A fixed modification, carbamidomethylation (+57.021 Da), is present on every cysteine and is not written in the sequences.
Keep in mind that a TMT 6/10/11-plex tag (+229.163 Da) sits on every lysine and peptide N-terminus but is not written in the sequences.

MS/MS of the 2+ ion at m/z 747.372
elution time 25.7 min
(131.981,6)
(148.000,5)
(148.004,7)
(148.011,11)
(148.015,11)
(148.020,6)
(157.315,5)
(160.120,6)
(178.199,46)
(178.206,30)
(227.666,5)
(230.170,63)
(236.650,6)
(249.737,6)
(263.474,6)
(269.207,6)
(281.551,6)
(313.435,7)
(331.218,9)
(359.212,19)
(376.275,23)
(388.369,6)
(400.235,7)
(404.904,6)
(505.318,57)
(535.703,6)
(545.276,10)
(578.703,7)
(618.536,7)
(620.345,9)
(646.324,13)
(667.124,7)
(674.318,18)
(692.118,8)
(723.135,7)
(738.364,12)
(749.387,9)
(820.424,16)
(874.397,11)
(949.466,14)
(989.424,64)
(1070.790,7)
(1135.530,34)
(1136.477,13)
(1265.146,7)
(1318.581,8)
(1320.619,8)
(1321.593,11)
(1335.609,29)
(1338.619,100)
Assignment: EGEEAEDEK
Chance of being right: 99%
Other candidates: nothing close
Modifications: only the fixed ones | Calculated monoisotopic mass: 1492.7299 Da | Matched intensity: 48% | Backbone bonds with an ion: 7 of 8 | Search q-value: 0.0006 | Protein's organism: Mus musculus | Order not shown by the fragments: G2-E3
Ions assigned: y1 376.275 | y2 505.318 | y3 620.345 | y4 749.387 | y5 820.424 | y6 949.466 | y8 1135.530 | b1 359.212 | b3 545.276 | b4 674.318 | b6 874.397 | b7 989.424 | a1 331.218 | a4 646.324 | prec-H2O++ 738.364 | cleaved tag 230.170

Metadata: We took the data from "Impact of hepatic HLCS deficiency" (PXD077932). Sample species: Mus musculus. Recorded for this sample: run type: fraction series; material: liver; genotype: Hlcs floxed; time: 24 h fasted; tmt mix: eGFP-injected control and iCre-injected Hlcs liver knockout; fraction: 12. The protein sample was treated with trypsin for digestion. Spectra were recorded on Orbitrap Fusion Lumos using HCD fragmentation.